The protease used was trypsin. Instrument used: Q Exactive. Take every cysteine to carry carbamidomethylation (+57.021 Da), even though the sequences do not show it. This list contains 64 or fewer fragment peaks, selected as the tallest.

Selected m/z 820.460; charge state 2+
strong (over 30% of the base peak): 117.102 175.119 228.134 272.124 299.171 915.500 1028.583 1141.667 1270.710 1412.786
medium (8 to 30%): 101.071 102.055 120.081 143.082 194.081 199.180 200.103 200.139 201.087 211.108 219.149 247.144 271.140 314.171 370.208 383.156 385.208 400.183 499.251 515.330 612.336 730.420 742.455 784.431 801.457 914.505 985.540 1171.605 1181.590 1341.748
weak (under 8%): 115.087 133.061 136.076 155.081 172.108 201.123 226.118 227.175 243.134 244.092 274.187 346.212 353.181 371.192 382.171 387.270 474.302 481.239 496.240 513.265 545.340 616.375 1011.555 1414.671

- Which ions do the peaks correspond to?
  101.071: immonium Q | 102.055: immonium E | 115.087: internal AA-CO | 143.082: internal AA | 172.108: internal QA-CO | 175.119: y1 | 199.180: internal II-CO | 200.103: internal QA | 200.139: a2 | 201.087: internal AE | 201.123: internal SL | 211.108: b2-NH3 | 227.175: internal II | 228.134: b2 | 243.134: internal EI | 271.140: internal QAA | 272.124: internal AAE | 274.187: y2 | 299.171: b3 | 314.171: internal AEI | 353.181: b4-NH3 | 370.208: b4 | 385.208: internal AAEI | 387.270: y3 | 400.183: internal QAAE | 474.302: y4 | 481.239: b5-H2O | 499.251: b5 | 545.340: y5 | 612.336: b6 | 616.375: y6 | 730.420: y7 | 784.431: y8-NH3 | 801.457: y8 | 915.500: y9 | 1011.555: y10-NH3 | 1028.583: y10 | 1141.667: y11 | 1270.710: y12 | 1341.748: y13 | 1412.786: y14

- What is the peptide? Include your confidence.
  VQAAEIINANAASLVR
Confidence in the match: secure, 99%

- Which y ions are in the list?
  y1, y2, y3, y4, y5, y6, y7, y8, y9, y10, y11, y12, y13 and y14.